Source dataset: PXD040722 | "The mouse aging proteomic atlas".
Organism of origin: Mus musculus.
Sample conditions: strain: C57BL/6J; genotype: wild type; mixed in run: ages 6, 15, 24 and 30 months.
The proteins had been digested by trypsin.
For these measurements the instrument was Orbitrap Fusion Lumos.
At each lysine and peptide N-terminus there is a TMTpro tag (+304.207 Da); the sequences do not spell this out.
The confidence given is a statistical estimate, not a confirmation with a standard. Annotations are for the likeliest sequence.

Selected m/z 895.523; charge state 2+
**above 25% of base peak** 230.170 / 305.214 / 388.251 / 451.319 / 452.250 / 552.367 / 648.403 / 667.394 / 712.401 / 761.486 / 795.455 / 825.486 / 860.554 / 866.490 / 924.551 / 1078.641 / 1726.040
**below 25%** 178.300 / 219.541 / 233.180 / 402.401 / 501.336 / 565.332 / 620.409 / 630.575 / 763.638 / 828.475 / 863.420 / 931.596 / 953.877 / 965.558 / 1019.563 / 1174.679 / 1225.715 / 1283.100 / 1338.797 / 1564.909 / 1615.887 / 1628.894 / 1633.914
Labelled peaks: 451.319: y1 +K; 552.367: y2 +T; 667.394: y3 +D; 795.455: y4 +Q; 866.490: y5 +A; 965.558: y6 +V; 1078.641: y7 +L; 1225.715: y8 +F; 1338.797: y9 +L; 452.250: b1 +M(ox); 565.332: b2 +L; 712.401: b3 +F; 825.486: b4 +L; 924.551: b5 +V; 501.336: b2-CH4SO; 648.403: b3-CH4SO; 761.486: b4-CH4SO; 860.554: b5-CH4SO; 931.596: b6-CH4SO; 1174.679: b8-CH4SO; 305.214: tag ion
Match: M(ox)LFLVAQDTK 0.99
Modified residues: oxidation on M1; Theoretical neutral mass: 1789.0305 Da; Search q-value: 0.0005